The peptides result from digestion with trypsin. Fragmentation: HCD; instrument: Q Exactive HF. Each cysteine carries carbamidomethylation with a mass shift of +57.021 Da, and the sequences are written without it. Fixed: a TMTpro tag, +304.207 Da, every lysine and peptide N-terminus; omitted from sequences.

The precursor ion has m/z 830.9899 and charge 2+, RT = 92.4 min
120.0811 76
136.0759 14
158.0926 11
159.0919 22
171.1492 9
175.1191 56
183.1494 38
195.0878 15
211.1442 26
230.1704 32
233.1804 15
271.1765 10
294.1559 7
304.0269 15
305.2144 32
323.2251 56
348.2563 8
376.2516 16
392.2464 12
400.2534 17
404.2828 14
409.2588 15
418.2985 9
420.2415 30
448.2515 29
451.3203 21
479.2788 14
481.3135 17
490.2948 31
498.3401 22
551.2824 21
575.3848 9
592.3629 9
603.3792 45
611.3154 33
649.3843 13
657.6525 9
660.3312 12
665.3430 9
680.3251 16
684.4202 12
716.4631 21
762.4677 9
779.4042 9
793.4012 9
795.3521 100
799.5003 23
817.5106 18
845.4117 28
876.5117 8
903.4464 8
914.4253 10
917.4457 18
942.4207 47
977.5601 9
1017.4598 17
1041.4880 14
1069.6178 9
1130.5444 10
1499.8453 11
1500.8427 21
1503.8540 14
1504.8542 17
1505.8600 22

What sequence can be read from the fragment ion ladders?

Converting the precursor at m/z 830.9899 (2+) to neutral mass gives 1659.965 Da.

The y series is read from the C-terminus and starts from water plus a proton (19.018):
y1 175.1191: +156.1013 = R
y? 498.3401: +323.2210 = an unread stretch
y? 684.4202: +186.0801 = W
y? 1069.6178: +385.1976 = an unread stretch
Last y ion to whole peptide (MH+): 591.35 = a gap that fits M + R, after taking off the terminal +304.21 (order open)

b series, N-terminal end first, starting from the mass of a proton (1.007):
b1 392.2464: +391.2391 = S with the terminal +304.21
b2 479.2788: +87.0324 = S
b3 592.3629: +113.0841 = L/I
b4 649.3843: +57.0214 = G
b5 762.4677: +113.0834 = L/I
b6 876.5117: +114.0440 = N
b7 977.5601: +101.0484 = T

Together the steps give SSLGLNTW(323.2210 Da)R, with each open stretch written as its mass. L is written for L/I.

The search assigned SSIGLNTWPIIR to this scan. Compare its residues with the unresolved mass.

323.2210 Da is PII, whose residues add up to 323.221.
Calculated mass 1659.963 Da; observed 1659.965 Da.

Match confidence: near certain, 99%
Assigned peaks:
m/z 175.1191: y1
m/z 305.2144: cleaved tag
m/z 159.0919: immonium W
m/z 498.3401: y4
m/z 481.3135: y4-NH3
m/z 479.2788: b2
m/z 649.3843: b4
m/z 392.2464: b1
m/z 684.4202: y5
m/z 158.0926: y1-NH3
m/z 271.1765: y2-NH3
m/z 977.5601: b7
m/z 762.4677: b5
m/z 1069.6178: y9
m/z 592.3629: b3
m/z 876.5117: b6